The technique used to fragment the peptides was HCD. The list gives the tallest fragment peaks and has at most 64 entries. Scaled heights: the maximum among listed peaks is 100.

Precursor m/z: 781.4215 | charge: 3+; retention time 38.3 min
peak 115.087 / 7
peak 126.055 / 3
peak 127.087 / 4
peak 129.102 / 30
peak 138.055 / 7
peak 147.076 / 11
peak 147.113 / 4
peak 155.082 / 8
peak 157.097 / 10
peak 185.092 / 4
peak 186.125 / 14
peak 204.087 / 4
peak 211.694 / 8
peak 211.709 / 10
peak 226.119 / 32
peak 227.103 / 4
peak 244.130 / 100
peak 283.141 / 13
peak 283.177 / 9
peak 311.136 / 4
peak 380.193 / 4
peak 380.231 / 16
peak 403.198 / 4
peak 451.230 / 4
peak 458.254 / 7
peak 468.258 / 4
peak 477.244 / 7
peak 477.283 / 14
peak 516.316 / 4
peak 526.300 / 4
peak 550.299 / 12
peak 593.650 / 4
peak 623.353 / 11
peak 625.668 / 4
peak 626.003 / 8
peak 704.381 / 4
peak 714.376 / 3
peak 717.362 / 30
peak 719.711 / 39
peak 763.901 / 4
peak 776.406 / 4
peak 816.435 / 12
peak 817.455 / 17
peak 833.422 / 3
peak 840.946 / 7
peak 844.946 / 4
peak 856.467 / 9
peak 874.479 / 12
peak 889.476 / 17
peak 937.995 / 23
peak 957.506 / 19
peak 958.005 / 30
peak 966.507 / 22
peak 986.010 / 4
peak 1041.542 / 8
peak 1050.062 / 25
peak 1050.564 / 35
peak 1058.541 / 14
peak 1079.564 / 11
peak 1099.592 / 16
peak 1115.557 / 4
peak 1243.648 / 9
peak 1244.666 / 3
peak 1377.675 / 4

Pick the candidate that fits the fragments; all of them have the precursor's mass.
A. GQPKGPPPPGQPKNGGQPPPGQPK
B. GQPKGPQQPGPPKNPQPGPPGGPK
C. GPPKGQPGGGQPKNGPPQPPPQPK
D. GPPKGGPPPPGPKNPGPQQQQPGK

A, i.e. GQPKGPPPPGQPKNGGQPPPGQPK. Looking at matched b and y ions, we get 13 for A, 7 for B, 10 for C and 4 for D.

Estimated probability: 98%
Marked peaks: y(1)-H2O+ 129.102; y(1)+ 147.113; b(5)-NH3++ 226.119; b(3)+ 283.141; internal PKG 283.177; internal PPGQ 380.193; internal PKGP 380.231; b(5)-NH3+ 451.230; b(5)+ 468.258; internal PPPGQ 477.244; internal PKGPP 477.283; y(5)+ 526.300; y(6)+ 623.353; y(17)++ 840.946; b(9)+ 856.467; y(18)++ 889.476; y(19)++ 937.995; b(20)++ 957.506; y(20)-NH3++ 958.005; y(20)++ 966.507; b(21)++ 986.010; b(11)+ 1041.542